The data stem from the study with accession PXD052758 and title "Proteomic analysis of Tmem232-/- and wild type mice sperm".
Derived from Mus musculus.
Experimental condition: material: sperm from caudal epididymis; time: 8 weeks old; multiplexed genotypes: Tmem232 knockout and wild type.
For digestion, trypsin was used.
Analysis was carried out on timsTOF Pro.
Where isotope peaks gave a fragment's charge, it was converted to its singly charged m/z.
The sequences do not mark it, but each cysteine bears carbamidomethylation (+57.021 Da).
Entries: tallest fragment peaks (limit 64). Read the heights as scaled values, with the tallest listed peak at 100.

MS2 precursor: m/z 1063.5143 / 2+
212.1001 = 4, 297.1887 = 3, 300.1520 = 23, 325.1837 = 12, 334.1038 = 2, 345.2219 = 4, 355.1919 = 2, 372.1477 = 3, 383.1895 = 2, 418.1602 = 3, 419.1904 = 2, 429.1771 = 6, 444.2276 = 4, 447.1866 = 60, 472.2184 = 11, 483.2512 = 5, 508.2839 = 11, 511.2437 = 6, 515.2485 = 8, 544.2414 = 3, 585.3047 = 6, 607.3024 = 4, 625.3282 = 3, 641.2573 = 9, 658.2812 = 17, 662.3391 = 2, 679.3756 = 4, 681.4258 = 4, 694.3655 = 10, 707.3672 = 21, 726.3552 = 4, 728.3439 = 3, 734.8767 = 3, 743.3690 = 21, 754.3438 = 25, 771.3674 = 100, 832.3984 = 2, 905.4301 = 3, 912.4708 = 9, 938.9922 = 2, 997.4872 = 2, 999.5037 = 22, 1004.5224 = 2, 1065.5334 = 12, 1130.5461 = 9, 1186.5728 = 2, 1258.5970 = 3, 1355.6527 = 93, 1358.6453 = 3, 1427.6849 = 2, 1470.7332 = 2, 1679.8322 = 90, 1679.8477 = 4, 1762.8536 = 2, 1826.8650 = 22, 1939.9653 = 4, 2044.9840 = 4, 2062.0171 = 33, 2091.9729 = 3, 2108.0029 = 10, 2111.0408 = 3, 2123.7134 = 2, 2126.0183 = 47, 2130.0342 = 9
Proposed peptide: GEIM[+15.9949]PNIPQMSAFWYAVR - very strong, 99%
Precursor mass error: +0.7 ppm
Explained intensity: 80%
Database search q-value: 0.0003
Protein: Maltose/maltodextrin-binding periplasmic protein (malE, P0AEX9)
Protein positions: 353-370
Protein's organism: Escherichia coli
Observed mass: 2125.014 Da
Residues the ladder does not order: G1-E2, A12-F13, A16-R18
Labelled peaks:
| m/z | ion |
|---|---|
| 212.1001 | internal PN |
| 300.1520 | b3 |
| 325.1837 | internal PNI |
| 345.2219 | y3 |
| 383.1895 | b4-CH4SO |
| 429.1771 | b4-H2O |
| 447.1866 | b4 |
| 472.2184 | internal IM[+15.9949]PN |
| 508.2839 | y4 |
| 544.2414 | b5 |
| 641.2573 | b6-NH3 |
| 658.2812 | b6 |
| 694.3655 | y5 |
| 707.3672 | b7-CH4SO |
| 726.3552 | y12-NH3++ |
| 734.8767 | y12++ |
| 743.3690 | a7 |
| 754.3438 | b7-NH3 |
| 771.3674 | b7 |
| 905.4301 | y15-NH3++ |
| 912.4708 | y7 |
| 999.5037 | y8 |
| 1130.5461 | y9 |
| 1258.5970 | y10 |
| 1355.6527 | y11 |
| 1679.8322 | y14 |
| 1826.8650 | y15 |
| 1939.9653 | y16 |
| 2126.0183 | p |